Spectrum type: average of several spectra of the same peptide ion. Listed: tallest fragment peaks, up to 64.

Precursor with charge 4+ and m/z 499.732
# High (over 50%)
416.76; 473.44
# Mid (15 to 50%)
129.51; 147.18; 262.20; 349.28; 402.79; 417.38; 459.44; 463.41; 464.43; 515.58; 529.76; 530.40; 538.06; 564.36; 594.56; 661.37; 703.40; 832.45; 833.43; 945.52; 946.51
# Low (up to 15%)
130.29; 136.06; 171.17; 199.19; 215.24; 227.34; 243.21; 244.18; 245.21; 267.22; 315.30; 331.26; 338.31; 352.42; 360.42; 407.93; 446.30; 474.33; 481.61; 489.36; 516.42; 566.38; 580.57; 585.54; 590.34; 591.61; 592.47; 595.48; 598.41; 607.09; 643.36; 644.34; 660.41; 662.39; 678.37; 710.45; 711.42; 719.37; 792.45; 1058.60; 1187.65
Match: LGEHEHELLEMNTNSDK
Match probability: 0.99
Formula: C82H130N24O32S; Intensity explained: 56%; Bond coverage: 13 of 16; Residues the ladder does not order: L1-G2, E3-E5
Ions assigned:
147.18,y1
171.17,b2
262.20,y2
331.26,y3-H2O
349.28,y3
352.42,b6++
416.76,b7++
446.30,y4-NH3
463.41,y4
473.44,b8++
529.76,b9++
564.36,y5
566.38,b5
585.54,b10-H2O++
594.56,b10++
661.37,y6-NH3
662.39,y6-NH3 M+1
678.37,y6
703.40,b6
792.45,y7-NH3
832.45,b7
833.43,b7 M+1
945.52,b8
946.51,b8 M+1
1058.60,b9
1187.65,b10

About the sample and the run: Sample: Zea mays. Acquired with HCD fragmentation. The fragment scans are low resolution (about ±0.5 m/z).